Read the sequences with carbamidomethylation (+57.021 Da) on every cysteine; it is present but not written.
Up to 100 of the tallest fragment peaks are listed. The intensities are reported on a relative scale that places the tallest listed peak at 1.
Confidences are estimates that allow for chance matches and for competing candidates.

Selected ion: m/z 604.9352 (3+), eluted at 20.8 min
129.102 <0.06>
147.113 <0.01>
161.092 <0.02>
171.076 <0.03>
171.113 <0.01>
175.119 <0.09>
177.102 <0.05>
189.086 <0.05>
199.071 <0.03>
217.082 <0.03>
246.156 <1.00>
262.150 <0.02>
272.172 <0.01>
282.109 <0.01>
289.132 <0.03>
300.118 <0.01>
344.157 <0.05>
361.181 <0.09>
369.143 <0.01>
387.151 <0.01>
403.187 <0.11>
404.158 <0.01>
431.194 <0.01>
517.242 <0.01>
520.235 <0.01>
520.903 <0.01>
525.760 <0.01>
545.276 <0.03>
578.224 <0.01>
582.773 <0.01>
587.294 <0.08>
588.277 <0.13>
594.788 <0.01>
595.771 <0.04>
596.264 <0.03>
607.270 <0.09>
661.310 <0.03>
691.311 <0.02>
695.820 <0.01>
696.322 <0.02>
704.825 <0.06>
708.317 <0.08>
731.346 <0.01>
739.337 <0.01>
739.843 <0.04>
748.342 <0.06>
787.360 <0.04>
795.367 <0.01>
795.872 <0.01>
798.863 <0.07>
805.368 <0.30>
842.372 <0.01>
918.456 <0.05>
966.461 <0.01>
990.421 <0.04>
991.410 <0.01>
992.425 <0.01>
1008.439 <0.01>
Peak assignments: 175.12 = y(1), 189.09 = a(2), 199.07 = b(2)-H2O, 217.08 = b(2), 262.15 = y(2), 289.13 = int(CK), 300.12 = b(3)-H2O, 387.15 = b(4)-H2O, 403.19 = y(7) 2+, 404.16 = int(DCK), 517.24 = int(DCKL), 520.24 = y(4), 594.79 = y(10)-H2O 2+, 607.27 = y(5), 661.31 = y(11) 2+, 695.82 = y(12)-H2O 2+, 696.32 = y(12)-NH3 2+, 704.83 = y(12) 2+, 708.32 = y(6), 739.34 = y(13)-H2O 2+, 748.34 = y(13) 2+, 787.36 = y(7)-H2O, 798.86 = y(14) 2+, 805.37 = y(7), 842.37 = y(15) 2+, 918.46 = y(8), 990.42 = b(9)-H2O, 991.41 = b(9)-NH3, 1008.44 = b(9)
Top hit: ESTSSDCKLPTSEESR, confident
Mods: only the fixed ones | Monoisotopic mass: 1811.7843 Da | Precursor mass error: -0.3 ppm | Matched intensity: 43% | Residues the ladder does not order: D6-K8

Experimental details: Organism: Homo sapiens. Digestion enzyme: trypsin. Fragmented by HCD.